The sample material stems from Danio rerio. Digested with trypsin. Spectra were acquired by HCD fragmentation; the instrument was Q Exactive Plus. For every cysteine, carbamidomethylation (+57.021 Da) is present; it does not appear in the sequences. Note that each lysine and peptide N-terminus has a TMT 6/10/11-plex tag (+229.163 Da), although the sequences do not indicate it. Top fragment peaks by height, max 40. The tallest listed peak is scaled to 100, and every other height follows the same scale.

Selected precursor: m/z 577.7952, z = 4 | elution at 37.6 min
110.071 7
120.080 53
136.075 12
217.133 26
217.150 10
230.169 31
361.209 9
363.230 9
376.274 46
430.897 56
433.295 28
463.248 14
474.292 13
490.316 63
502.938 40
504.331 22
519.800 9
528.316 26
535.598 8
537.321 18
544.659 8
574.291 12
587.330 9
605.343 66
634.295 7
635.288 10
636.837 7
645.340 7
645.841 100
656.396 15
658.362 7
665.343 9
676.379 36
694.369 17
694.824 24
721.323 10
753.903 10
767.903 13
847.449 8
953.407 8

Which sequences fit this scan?
#1 MIIS[Phospho]PERHDPFADGGK - 0.99

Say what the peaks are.
- b9-H3PO4++, 645.841
- y4+, 605.343
- y3+, 490.316
- F immonium, 120.080
- y1+, 376.274
- y5+, 676.379
- tag ion, 230.169
- y2+, 433.295
- b9++, 694.824
- b10-H3PO4++, 694.369
- b4-H3PO4+, 656.396
- b11-H3PO4++, 767.903
- b2+, 474.292
- PERHD internal, 635.288
- y2++, 217.150
- b1+, 361.209
- b7-H3PO4++, 519.800
- y4-H2O+, 587.330
- y5-H2O+, 658.362
- H immonium, 110.071

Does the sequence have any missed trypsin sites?
The peptide has 1, after R7.

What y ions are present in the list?
y1, y2, y3, y4 and y5.